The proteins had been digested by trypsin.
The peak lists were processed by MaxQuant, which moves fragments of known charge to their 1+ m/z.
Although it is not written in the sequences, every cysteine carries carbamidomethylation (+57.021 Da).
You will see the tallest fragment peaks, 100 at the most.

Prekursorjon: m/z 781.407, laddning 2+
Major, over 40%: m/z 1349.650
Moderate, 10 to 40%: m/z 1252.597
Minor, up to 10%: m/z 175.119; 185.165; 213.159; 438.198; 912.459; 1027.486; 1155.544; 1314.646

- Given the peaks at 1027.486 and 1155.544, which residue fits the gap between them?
  A gap of 128.058 fits glutamine (Q), residue mass 128.059.

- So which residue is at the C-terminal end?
  Arginine, symbol R.

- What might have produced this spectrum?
  VLPPQDCYISTLR
Estimated confidence: 0.99
Other possibilities: none close

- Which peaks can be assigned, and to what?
  175.12  y1
185.17  a2
213.16  b2
438.20  internal PPQD
912.46  y7
1027.49  y8
1155.54  y9
1252.60  y10
1349.65  y11

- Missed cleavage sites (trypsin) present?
  Count: 0.

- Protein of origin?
  Uncharacterized protein LOC104213263 (LOC104213263, A0A1U7VFD4, Nicotiana sylvestris), residues 538 to 550; the same sequence is also encoded elsewhere (other genes: 2).

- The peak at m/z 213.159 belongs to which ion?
  That peak, m/z 213.159, is b2: the first 2 residues (VL), charge 1+.